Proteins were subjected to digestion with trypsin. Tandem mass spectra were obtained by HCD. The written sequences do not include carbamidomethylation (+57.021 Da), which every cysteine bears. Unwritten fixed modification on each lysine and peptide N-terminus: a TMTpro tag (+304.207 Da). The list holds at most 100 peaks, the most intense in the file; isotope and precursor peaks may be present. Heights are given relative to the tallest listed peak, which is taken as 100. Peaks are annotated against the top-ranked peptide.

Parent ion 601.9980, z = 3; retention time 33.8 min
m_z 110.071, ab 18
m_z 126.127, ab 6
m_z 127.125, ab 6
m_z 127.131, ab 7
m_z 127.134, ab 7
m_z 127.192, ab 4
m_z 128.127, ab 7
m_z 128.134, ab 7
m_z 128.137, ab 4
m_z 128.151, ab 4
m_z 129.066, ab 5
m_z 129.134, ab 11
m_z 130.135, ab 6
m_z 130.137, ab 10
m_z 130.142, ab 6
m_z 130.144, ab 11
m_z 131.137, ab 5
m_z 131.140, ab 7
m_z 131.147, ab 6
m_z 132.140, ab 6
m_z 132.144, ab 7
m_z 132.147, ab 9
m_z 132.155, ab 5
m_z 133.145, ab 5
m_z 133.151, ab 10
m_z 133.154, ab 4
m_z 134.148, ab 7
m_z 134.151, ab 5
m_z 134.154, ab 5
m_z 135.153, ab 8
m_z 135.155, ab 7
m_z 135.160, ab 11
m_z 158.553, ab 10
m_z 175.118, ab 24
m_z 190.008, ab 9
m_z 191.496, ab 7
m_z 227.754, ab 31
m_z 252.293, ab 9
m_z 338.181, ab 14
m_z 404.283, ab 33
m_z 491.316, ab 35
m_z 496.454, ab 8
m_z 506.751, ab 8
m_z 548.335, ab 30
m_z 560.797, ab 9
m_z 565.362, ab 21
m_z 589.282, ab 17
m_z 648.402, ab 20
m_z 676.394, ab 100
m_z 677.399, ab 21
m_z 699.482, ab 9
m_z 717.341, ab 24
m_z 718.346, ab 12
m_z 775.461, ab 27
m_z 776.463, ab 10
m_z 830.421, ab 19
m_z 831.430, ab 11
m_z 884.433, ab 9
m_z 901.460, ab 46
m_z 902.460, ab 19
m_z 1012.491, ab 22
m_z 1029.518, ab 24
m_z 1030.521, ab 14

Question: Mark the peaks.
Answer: 175.12 [y1]; 338.18 [y2]; 589.28 [y4]; 717.34 [y5]; 830.42 [y6]; 901.46 [y7]; 1029.52 [y8]; 404.28 [b1]; 491.32 [b2]; 548.34 [b3]; 676.39 [b4]; 775.46 [b5]; 884.43 [y7-NH3]; 1012.49 [y8-NH3]; 506.75 [y8-NH3^2+]; 648.40 [a4]; 110.07 [imm. H]; 126.13 [tag reporter]; 127.13 [tag reporter]; 127.13 [tag reporter]; 127.13 [tag reporter]; 128.13 [tag reporter]; 128.13 [tag reporter]; 128.14 [tag reporter]; 129.13 [tag reporter]; 130.14 [tag reporter]; 130.14 [tag reporter]; 130.14 [tag reporter]; 130.14 [tag reporter]; 131.14 [tag reporter]; 131.14 [tag reporter]; 131.15 [tag reporter]; 132.14 [tag reporter]; 132.14 [tag reporter]; 132.15 [tag reporter]; 132.16 [tag reporter]; 133.15 [tag reporter]; 133.15 [tag reporter]; 133.15 [tag reporter]; 134.15 [tag reporter]; 134.15 [tag reporter]; 134.15 [tag reporter]; 135.15 [tag reporter]; 135.16 [tag reporter]; 135.16 [tag reporter]; 677.40 [b4 iso1]; 718.35 [y5 iso1]; 776.46 [b5 iso1]; 831.43 [y6 iso1]; 902.46 [y7 iso1]; 1030.52 [y8 iso1]

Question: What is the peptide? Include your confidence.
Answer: VSGQVQALQNHYR [99%]

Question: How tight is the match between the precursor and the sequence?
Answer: The theoretical value, m/z 601.9977, yields a relative error of +0.5 ppm.

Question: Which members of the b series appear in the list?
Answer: b1, b2, b3, b4 and b5.

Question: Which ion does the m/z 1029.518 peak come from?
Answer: m/z 1029.518: y8, the last 8 residues (QALQNHYR), charge 1+.